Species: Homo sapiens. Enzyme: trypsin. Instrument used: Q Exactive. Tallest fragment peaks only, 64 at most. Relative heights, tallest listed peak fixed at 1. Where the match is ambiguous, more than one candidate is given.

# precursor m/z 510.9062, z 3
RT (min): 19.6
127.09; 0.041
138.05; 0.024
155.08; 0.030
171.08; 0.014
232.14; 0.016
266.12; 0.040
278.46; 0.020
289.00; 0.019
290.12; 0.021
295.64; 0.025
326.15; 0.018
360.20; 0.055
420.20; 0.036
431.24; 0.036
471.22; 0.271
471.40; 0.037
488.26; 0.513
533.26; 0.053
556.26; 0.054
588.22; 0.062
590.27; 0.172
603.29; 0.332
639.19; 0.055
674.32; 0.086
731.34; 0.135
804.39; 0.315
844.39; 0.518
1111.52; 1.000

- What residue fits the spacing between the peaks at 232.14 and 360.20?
  The gap is 128.06, which matches glutamine (Q), residue mass 128.06.

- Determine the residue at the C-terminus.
  R, arginine.

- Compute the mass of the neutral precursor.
  Result 1529.697 Da; calc: (m/z − 1.00728) × 3.

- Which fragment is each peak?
  127.09 a2 | 155.08 b2 | 171.08 int(P[Oxidation]G) | 232.14 y2 | 266.12 int(AGH) | 295.64 b7^2 | 360.20 y3 | 420.20 b5 | 431.24 y4 | 471.22 y10^2 | 488.26 y5 | 533.26 b6 | 556.26 y12^2 | 590.27 b7 | 603.29 y6 | 674.32 y7 | 731.34 y8 | 844.39 y9 | 1111.52 y12

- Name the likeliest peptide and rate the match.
  GPAGHP[Oxidation]GPP[Oxidation]GADGAQGR 90%

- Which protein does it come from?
  Collagen alpha-3(V) chain (COL5A3, P25940), residues 1106 to 1122.